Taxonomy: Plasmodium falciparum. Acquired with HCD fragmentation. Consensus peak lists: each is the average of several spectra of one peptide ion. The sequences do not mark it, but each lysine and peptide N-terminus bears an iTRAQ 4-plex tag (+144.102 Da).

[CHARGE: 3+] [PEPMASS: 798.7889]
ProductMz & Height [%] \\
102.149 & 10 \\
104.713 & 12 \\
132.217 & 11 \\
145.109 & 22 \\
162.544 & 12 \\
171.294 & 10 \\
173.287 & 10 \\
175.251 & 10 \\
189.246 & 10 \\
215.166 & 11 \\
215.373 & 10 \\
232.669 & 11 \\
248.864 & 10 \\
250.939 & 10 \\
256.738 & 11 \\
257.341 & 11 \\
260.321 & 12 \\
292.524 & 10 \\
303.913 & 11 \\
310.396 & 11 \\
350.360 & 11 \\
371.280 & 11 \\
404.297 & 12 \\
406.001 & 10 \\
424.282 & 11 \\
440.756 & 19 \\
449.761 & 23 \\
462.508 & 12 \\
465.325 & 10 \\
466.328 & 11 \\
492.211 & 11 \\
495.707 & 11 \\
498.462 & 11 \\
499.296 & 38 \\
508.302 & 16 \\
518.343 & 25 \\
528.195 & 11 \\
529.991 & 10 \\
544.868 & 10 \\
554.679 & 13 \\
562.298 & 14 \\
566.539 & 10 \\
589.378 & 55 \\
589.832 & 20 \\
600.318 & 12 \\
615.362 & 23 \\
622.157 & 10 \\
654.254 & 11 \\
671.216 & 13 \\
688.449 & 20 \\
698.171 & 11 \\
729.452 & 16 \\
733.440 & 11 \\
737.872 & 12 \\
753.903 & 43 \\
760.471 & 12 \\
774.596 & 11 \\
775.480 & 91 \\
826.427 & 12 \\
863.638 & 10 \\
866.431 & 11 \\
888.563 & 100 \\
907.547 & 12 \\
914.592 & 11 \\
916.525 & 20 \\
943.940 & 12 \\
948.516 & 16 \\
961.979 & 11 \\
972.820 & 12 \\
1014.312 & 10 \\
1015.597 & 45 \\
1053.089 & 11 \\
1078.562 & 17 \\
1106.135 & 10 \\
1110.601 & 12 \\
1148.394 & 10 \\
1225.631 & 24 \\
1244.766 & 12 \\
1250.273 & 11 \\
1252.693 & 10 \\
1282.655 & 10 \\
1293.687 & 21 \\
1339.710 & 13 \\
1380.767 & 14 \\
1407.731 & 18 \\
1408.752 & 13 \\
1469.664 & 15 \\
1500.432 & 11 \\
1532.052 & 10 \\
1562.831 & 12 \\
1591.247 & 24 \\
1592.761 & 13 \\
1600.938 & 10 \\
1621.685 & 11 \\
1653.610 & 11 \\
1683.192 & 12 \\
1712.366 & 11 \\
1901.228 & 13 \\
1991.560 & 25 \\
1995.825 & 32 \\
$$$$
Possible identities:
- YPPILSTVYDNVISVANLK (0.98)
Monoisotopic mass: 2393.3450 Da
Matched intensity: 30%
Organism: Plasmodium falciparum
Order not fixed by the main ion series: Y1-I4, L5-T7, Y9-D10, L18-K19
Explained peaks:
- intact tag, 145.109
- y2, 404.297
- internal VYDN, 492.211
- y3, 518.343
- y4, 589.378
- b4, 615.362
- y5, 688.449
- y6, 775.480
- y7, 888.563
- b7, 916.525
- b8, 1015.597
- b10, 1293.687
- b11, 1407.731
- b11 isotope, 1408.752